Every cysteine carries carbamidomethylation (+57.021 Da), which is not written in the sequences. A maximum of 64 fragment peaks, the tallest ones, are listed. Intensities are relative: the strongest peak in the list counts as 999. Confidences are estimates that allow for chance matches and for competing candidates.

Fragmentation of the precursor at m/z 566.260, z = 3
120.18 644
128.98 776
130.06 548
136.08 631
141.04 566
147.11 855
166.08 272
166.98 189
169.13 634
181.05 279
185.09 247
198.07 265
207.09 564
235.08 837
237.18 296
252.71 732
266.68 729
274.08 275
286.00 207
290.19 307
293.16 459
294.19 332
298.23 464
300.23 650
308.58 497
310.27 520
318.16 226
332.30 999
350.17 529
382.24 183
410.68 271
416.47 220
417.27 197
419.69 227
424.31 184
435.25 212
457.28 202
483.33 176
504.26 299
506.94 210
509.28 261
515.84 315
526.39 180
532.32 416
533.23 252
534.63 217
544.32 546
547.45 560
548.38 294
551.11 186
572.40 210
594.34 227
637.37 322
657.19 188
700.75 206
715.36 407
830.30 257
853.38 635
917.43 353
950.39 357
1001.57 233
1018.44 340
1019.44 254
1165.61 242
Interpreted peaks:
* 120.18 = F immonium
* 136.08 = Y immonium
* 141.04 = a2
* 147.11 = y1
* 169.13 = b2
* 266.68 = b5++
* 298.23 = b3
* 310.27 = y2
* 435.25 = y11+++
* 457.28 = y3
* 526.39 = y4-H2O
* 532.32 = b5
* 544.32 = y4
* 700.75 = y12++
* 715.36 = y6
* 830.30 = y7
* 917.43 = y8
* 1018.44 = y9
* 1019.44 = y9 isotope
* 1165.61 = y10
Peptide call: PAEPHFTSDGNSFYK
Assignment confidence: 0.99
Modifications: none; Chemical formula: C77H105N19O25; Calculated mass: 1695.7529 Da; Backbone bonds with an ion: 12 of 14; Precursor neutral mass: 1695.758 Da

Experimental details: This one is from Sus scrofa domesticus. Conditions of this sample: strain: Yorkshire; material: seminal plasma extracellular vesicles; extract: ultracentrifugation-isolated vesicles, urea lysis, FASP trypsin digest. Digested with trypsin. Data were collected with HCD fragmentation on Orbitrap Fusion. MS2 resolution: low (0.5 m/z tolerance).